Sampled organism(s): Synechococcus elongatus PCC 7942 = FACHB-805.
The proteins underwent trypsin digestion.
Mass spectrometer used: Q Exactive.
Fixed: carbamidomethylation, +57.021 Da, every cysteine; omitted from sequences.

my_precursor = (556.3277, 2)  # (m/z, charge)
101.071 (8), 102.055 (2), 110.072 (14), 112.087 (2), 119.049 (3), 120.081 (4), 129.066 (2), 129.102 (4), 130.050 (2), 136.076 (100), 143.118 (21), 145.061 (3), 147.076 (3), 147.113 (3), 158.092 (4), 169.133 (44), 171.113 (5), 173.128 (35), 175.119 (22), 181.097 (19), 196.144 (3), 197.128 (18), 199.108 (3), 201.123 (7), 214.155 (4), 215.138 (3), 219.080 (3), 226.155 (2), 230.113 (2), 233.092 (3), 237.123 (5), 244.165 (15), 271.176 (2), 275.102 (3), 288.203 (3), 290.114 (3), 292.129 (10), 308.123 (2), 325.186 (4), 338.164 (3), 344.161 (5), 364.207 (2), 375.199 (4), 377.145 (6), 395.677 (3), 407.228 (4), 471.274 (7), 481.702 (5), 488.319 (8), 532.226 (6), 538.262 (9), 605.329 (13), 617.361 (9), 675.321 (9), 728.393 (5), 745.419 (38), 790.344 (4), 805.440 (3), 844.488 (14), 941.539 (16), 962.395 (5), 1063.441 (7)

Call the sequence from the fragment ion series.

The precursor appears at m/z 556.3277 with charge 2+; its neutral mass is 1110.641 Da.

y ladder from the C-terminus, baseline water + proton = 19.018:
y1 175.119: +156.101 = R
y2 288.203: +113.084 = L/I
y4 488.319: +200.116 = possibly L/I + S, or T + V
y5 617.361: +129.042 = E
y6 745.419: +128.058 = Q
y7 844.488: +99.069 = V
y8 941.539: +97.051 = P
Subtracting the last y ion from MH+: 170.11 = possibly A + V, or G + L/I

These steps get as far as [gap 170.11]PVQE[gap 200.116]LR, leaving the gaps open. Mass does not tell L from I, so L stands for either.

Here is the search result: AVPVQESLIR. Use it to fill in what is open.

- AV: calculated 170.106, observed 170.11
- SL: calculated 200.116, observed 200.116
The whole peptide comes to 1110.640 Da, against 1110.641 measured.

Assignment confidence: 99%
Peak annotations:
| m/z | ion |
|---|---|
| 175.12 | y1 |
| 288.20 | y2 |
| 488.32 | y4 |
| 617.36 | y5 |
| 745.42 | y6 |
| 844.49 | y7 |
| 941.54 | y8 |
| 471.27 | y8(2+) |
| 171.11 | b2 |
| 158.09 | y1-NH3 |
| 271.18 | y2-NH3 |
| 728.39 | y6-NH3 |
| 364.21 | y6-H2O(2+) |
| 143.12 | a2 |
| 325.19 | int PVQ |
| 101.07 | imm(Q) |
| 102.06 | imm(E) |
| 112.09 | imm(R-NH3) |